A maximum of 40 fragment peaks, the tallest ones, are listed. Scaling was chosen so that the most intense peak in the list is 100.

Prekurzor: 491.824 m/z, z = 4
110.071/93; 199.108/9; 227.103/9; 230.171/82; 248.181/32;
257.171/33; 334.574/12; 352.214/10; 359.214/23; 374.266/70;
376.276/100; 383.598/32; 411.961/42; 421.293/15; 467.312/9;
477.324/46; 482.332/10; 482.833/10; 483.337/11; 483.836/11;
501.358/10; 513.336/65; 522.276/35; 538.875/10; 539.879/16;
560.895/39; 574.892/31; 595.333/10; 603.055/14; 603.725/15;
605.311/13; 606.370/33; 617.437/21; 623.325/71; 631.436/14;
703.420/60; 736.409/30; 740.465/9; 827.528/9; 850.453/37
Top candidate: [TMT6plex]-K[TMT6plex]K[TMT6plex]GFLPETK[TMT6plex] - 0.99
Calculated monoisotopic mass: 1963.2642 Da
Share of listed intensity explained: 37%
Cleavages seen: 6 of 8
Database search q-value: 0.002
From protein: Myb-binding protein 1A (Mybbp1a, Q7TPV4)
Position in protein: 1172-1180
Precursor neutral mass: 1963.267 Da
Identified fragments: 230.171 -> whole tag, 334.574 -> b3+++, 352.214 -> y4++, 376.276 -> y1+, 383.598 -> b4+++, 421.293 -> b5+++, 477.324 -> y2+, 501.358 -> b3++, 574.892 -> b4++, 606.370 -> y3+, 631.436 -> b5++, 703.420 -> y4+

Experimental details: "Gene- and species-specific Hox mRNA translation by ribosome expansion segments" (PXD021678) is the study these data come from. The sample material stems from Mus musculus. Recorded for this sample: strain: C3H/10T1/2; material: cell lysate; extract: 4xS1m aptamer RNA pulldown, RNase A eluate. The proteins had been digested by trypsin. The instrument in this experiment was LTQ Orbitrap Elite; ions were fragmented by HCD.